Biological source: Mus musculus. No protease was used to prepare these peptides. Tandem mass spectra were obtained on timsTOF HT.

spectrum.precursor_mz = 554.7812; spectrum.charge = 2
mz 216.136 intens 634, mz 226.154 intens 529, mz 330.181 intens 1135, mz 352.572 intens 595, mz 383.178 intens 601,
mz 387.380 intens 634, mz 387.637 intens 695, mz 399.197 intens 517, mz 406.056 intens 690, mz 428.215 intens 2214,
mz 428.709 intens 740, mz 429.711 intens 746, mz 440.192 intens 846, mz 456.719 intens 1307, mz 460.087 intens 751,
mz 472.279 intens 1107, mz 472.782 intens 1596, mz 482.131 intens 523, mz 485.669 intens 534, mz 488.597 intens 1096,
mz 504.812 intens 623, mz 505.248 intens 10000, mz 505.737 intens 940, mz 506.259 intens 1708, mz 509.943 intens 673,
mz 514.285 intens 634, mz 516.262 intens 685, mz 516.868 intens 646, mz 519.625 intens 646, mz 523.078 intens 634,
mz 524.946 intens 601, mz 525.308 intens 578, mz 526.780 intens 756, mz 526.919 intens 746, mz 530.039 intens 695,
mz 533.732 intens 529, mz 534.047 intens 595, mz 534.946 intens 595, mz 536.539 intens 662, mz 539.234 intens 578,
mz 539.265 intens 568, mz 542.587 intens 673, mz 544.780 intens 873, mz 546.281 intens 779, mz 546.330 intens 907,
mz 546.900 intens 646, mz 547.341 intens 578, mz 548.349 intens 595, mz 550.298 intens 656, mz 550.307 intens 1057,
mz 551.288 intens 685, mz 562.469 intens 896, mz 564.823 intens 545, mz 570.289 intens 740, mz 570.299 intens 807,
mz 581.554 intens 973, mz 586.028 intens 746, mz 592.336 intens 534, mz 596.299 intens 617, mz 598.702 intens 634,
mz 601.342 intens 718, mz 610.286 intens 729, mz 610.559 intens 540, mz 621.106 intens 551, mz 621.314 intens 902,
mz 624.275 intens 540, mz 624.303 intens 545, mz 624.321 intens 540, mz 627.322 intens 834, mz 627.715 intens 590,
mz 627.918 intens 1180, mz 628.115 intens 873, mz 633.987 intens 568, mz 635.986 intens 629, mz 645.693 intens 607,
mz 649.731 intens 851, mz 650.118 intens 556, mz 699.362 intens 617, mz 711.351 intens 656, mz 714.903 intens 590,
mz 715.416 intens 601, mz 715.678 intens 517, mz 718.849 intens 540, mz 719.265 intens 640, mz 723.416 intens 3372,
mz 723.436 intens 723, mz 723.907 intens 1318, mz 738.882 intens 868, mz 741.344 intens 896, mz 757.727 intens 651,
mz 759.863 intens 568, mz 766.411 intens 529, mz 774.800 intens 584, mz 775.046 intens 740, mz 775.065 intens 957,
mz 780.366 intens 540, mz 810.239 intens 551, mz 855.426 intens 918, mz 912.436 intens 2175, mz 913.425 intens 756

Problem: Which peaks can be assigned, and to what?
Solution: 226.154 a3 | 428.215 y9++ | 456.719 y10++ | 505.248 y11++ | 539.265 b6 | 570.299 y6 | 627.322 y7 | 741.344 y8-NH3 | 780.366 b9 | 912.436 y10

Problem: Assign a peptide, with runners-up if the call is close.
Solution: VPGPMGPSGPRG (confidence 0.99)

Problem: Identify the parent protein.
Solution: Collagen alpha-1(I) chain (Col1a1, P11087), residues 166 to 177; it is shared, with other genes numbering 1.